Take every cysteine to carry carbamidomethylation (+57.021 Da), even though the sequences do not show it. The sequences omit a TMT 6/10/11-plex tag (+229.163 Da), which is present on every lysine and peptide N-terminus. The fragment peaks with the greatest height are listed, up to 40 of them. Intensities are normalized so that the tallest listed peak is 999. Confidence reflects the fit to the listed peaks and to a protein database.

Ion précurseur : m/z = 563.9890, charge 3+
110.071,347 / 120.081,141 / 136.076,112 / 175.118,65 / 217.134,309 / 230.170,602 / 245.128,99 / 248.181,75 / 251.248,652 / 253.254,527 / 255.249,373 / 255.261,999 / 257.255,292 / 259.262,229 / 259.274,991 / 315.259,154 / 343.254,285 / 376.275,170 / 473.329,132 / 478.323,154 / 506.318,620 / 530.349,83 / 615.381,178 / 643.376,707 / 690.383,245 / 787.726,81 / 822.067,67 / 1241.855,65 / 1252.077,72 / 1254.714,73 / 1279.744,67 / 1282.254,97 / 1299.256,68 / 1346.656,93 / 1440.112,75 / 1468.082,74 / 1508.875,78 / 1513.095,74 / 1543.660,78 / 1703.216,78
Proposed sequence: IYHPFICGPK
Confidence in the match: confident
Could also be: n/a
Calculated monoisotopic mass: 1688.9478 Da | Bond coverage: 7 of 9 | Observed mass: 1688.945 Da | Order not fixed by the main ion series: P4-I6
Annotation:
- y1 +K, 376.275
- y2 +P, 473.329
- y3 +G, 530.349
- y4 +C, 690.383
- b1 +I, 343.254
- b2 +Y, 506.318
- b3 +H, 643.376
- a1, 315.259
- a2, 478.323
- a3, 615.381
- Imm-H, 110.071
- Imm-F, 120.081
- Imm-Y, 136.076
- tag ion, 230.170

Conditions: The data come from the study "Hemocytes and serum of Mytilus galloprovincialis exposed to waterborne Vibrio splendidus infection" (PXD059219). The analysed material came from Mytilus galloprovincialis. Experimental condition: run type: fraction series; material: hemocytes; tmt mix: 5 control and 5 Vibrio splendidus infected pools; fraction: high pH fraction 8. The digestion used trypsin. Instrument for these spectra: LTQ Orbitrap Elite.